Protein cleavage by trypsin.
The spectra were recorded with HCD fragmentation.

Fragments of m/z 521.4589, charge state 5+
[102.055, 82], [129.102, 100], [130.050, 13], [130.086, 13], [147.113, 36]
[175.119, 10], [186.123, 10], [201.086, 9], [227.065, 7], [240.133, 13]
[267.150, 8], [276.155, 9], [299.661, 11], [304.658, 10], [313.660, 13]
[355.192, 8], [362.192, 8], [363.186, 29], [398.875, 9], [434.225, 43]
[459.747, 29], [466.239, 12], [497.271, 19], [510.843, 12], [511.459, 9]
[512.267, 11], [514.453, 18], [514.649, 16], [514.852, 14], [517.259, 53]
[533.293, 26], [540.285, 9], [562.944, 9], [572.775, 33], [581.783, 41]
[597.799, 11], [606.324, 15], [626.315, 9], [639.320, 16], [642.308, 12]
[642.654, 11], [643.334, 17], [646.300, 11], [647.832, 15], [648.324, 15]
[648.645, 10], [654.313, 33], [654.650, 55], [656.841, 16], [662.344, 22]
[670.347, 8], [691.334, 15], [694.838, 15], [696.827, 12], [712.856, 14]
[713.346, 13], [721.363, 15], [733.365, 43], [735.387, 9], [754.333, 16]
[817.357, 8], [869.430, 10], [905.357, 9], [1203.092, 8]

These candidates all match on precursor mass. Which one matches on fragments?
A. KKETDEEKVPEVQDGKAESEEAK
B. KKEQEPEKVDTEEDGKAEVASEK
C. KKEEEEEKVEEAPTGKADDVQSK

B fits best.

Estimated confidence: very high
Peak assignments: 102.055 imm E | 129.102 b2^2+ | 130.086 y1-NH3 | 147.113 y1 | 186.123 int. GK | 201.086 int. AE | 267.150 y5^2+ | 276.155 y2 | 313.660 b5-NH3^2+ | 362.192 b6-NH3^2+ | 363.186 y3 | 434.225 y4 | 459.747 y9^2+ | 497.271 b4-NH3 | 517.259 y10^2+ | 533.293 y5 | 540.285 b9-NH3^2+ | 572.775 y11-H2O^2+ | 581.783 y11^2+ | 597.799 b10-NH3^2+ | 606.324 b10^2+ | 626.315 b5-NH3 | 643.334 b5 | 646.300 y12^2+ | 647.832 b11-H2O^2+ | 648.324 b11-NH3^2+ | 654.313 y18^3+ | 654.650 y18^3+ 13C | 656.841 b11^2+ | 662.344 y6 | 696.827 y13^2+ | 712.856 b12-NH3^2+ | 721.363 b12^2+ | 733.365 y7 | 754.333 y14^2+ | 869.430 b7